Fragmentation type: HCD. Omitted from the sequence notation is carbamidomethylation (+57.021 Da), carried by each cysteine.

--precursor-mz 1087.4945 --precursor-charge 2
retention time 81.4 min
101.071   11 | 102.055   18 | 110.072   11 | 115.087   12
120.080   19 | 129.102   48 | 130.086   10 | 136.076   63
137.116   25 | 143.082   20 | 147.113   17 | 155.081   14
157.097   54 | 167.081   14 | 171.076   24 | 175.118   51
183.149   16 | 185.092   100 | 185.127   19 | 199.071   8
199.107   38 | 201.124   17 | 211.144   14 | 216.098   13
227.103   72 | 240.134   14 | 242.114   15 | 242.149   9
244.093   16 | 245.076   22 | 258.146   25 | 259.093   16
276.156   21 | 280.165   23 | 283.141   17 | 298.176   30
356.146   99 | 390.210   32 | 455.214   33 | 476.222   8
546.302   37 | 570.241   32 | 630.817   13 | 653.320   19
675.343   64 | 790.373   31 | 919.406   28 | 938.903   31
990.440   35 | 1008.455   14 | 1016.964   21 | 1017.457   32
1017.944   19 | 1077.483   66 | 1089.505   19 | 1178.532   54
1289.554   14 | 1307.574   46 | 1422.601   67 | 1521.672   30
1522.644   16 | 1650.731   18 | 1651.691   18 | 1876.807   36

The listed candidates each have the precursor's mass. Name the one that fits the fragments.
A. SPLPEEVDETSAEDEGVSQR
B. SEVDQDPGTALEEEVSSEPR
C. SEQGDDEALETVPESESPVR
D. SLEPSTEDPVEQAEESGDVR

A; SPLPEEVDETSAEDEGVSQR. Totals of matched b and y ions: 18 for A, 1 for B, 1 for C and 3 for D.

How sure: 99%
What each peak is: 175.118 (y1 +R); 390.210 (y3 +SQ); 546.302 (y5 +GV); 675.343 (y6 +E); 790.373 (y7 +D); 919.406 (y8 +E); 990.440 (y9 +A); 1077.483 (y10 +S); 1178.532 (y11 +T); 1307.574 (y12 +E); 1422.601 (y13 +D); 1521.672 (y14 +V); 1650.731 (y15 +E); 1876.807 (y17 +PE); 938.903 (y17^2+); 185.092 (b2 +SP); 298.176 (b3 +L); 653.320 (b6 +PEE); 1289.554 (y12-H2O); 167.081 (b2-H2O); 280.165 (b3-H2O); 157.097 (a2); 183.149 (int(PL-CO)); 199.107 (int(PE-CO)); 211.144 (int(PL)); 216.098 (int(SQ)); 227.103 (int(PE)); 245.076 (int(DE)); 259.093 (int(EE)); 356.146 (int(PEE)); 455.214 (int(PEEV)); 570.241 (int(PEEVD)); 101.071 (Q immonium); 102.055 (E immonium)